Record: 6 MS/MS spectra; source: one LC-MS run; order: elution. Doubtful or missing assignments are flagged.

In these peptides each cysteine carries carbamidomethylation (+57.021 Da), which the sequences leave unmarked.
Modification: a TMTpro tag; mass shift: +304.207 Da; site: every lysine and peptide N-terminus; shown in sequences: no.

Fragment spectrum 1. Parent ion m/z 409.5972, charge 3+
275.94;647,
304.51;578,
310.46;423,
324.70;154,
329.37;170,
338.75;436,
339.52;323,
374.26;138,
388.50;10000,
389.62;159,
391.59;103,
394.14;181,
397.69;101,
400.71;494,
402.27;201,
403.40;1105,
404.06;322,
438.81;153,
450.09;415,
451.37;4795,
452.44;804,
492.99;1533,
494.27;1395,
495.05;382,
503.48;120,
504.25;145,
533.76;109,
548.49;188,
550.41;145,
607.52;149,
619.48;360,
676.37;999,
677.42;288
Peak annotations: 451.37 [y1 +K], 275.94 [y2^2 +V], 304.51 [y3^2 +G], 619.48 [b4], 310.46 [b4^2], 676.37 [b5 +G], 338.75 [b5^2], 388.50 [b6^2 +V], 403.40 [parent-H2O^3], 452.44 [y1 isotope], 677.42 [b5 isotope]
Interpretation: ATAAGVK as its M+1 isotope (highly likely, 90%)
Share of listed intensity explained: 74%
Observed mass: 1225.770 Da (M+1 peak)

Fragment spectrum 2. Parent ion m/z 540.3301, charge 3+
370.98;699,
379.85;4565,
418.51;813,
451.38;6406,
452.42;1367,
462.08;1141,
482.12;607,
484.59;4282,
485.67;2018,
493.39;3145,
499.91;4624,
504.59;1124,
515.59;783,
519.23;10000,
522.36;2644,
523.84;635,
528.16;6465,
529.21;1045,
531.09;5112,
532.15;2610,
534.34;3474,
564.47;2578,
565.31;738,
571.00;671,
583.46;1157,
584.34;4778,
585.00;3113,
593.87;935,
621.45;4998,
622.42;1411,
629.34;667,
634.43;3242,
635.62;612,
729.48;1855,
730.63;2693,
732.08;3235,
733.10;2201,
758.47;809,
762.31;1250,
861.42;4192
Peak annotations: 451.38 [y1 +K], 564.47 [y2 +L], 621.45 [y3 +G], 758.47 [y4 +H], 379.85 [y4^2], 493.39 [y6^2 +QV], 634.43 [b3 +ITN(+0.98)], 762.31 [b4 +Q], 499.91 [b6^2 +VH], 528.16 [b7^2 +G], 585.00 [b8^2 +L], 519.23 [b2 or b7-H2O^2], 534.34 [parent-H2O^3], 452.42 [y1 isotope], 565.31 [y2 isotope], 622.42 [y3 isotope], 635.62 [b3 isotope]
Interpretation: ITN(+0.98)QVHGLK (almost certain, 98%)
Mass error: -0.9 ppm
Share of listed intensity explained: 56%
Observed mass: 1617.968 Da

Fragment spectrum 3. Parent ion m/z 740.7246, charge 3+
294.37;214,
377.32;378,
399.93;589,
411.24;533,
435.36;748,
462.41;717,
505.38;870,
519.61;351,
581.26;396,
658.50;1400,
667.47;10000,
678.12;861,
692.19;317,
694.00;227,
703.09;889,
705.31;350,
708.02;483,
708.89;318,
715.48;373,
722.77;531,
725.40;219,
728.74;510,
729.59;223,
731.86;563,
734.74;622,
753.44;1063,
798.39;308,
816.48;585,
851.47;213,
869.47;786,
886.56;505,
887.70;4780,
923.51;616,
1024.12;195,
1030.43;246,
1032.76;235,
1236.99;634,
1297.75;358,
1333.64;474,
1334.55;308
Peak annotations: 753.44 [y6], 377.32 [y6^2], 923.51 [y8 +GL], 462.41 [y8^2], 1333.64 [y12], 667.47 [y12^2], 703.09 [y13^2 +A], 505.38 [b2 +AE], 715.48 [b4 +PL], 816.48 [b5 +T], 887.70 [b6 +A], 1297.75 [b10], 678.12 [b11^2 +G], 851.47 [b14^2 +LPH], 658.50 [y12-H2O^2], 694.00 [y13-H2O^2], 869.47 [b6-H2O], 1334.55 [y12 isotope]
Interpretation: AEPLTAPPTN(+0.98)GLPHTQDR (highly likely, 85%) / something else (less likely, 15%)
Mass error: +0.6 ppm
Share of listed intensity explained: 73%
Observed mass: 2219.152 Da

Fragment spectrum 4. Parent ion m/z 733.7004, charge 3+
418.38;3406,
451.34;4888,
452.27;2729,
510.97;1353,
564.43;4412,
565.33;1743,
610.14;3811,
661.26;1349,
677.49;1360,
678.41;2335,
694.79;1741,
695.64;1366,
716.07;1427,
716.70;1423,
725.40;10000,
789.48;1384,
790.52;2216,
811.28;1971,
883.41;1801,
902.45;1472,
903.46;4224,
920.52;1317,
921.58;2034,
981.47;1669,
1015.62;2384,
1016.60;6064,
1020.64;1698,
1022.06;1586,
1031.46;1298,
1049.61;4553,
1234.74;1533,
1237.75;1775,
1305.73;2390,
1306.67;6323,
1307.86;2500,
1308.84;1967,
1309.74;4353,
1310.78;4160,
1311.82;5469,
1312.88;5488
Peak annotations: 451.34 [y1 +K], 883.41 [y5], 1020.64 [y6 +H], 510.97 [y6^2], 610.14 [y8^2 +PT], 694.79 [y10^2 +GL], 811.28 [b4], 981.47 [b6 +GL], 716.70 [b10^2], 678.41 [b3-H2O]
Interpretation: FDEN(+0.98)GLPTHDMEGK (highly likely, 95%)
Mass error: -0.8 ppm
Share of listed intensity explained: 20%
Observed mass: 2198.079 Da

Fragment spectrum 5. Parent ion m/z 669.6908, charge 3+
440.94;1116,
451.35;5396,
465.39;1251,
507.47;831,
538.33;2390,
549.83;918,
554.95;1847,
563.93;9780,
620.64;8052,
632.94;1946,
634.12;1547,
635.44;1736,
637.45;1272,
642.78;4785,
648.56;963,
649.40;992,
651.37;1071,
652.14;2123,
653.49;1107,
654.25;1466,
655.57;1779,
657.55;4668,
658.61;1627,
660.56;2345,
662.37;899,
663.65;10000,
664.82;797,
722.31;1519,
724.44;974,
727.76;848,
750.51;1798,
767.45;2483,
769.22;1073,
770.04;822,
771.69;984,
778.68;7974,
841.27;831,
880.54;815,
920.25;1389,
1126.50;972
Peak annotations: 451.35 [y1 +K], 538.33 [y2 +S], 767.45 [y4 +DN], 880.54 [y5 +L], 440.94 [y5^2], 771.69 [y11^2], 465.39 [b1 +C], 649.40 [b3 +PS], 507.47 [b6^2 +SYN], 1126.50 [b7 +I], 563.93 [b7^2], 620.64 [b8^2 +L], 778.68 [b11^2 +DNS], 635.44 [y3-NH3], 663.65 [parent-H2O^3]
Interpretation: CPSSYNILDNSK as its M+1 isotope (almost certain, 99%)
Share of listed intensity explained: 58%
Observed mass: 2006.051 Da (M+1 peak)

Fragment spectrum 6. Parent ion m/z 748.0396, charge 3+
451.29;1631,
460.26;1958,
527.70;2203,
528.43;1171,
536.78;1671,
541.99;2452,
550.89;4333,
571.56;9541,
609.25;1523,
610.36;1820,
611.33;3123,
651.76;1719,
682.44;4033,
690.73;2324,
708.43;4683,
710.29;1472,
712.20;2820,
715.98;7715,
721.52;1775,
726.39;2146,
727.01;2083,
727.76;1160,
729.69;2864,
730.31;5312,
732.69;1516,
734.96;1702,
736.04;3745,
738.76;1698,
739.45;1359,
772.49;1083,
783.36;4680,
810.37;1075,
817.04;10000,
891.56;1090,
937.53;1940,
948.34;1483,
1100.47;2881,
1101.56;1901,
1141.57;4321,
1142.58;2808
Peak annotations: 460.26 [y4], 1141.57 [y10], 571.56 [y10^2], 730.31 [y13^2 +PGY], 682.44 [b3 +ETM(+15.99)], 783.36 [b4 +T], 937.53 [b6 +PG], 1100.47 [b7 +Y], 550.89 [b7^2], 891.56 [b13^2], 1101.56 [b7 isotope], 1142.58 [y10 isotope]
Interpretation: ETM(+15.99)TPGYPQDLDIIDGR as its M+1 isotope (about even, 55%) / something else (about even, 45%)
Observed mass: 2241.097 Da (M+1 peak)

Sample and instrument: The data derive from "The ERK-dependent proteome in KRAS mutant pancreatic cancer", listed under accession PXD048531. In terms of species, the sample is from Homo sapiens. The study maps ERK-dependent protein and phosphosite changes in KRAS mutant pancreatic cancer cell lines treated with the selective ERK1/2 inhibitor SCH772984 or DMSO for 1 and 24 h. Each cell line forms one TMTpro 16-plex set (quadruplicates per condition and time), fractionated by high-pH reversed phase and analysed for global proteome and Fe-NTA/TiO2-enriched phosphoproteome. Conditions of this sample: material: cultured cells; health: pancreatic ductal adenocarcinoma (KRAS mutant); extract: total peptides (global proteome); multiplexed conditions: SCH772984 1 uM vs vehicle (DMSO), 1 h and 24 h; fraction: 8. Cleaved with trypsin. MS instrument: Orbitrap Fusion Lumos | fragmentation: CID. Fragment tolerance: 0.5 m/z.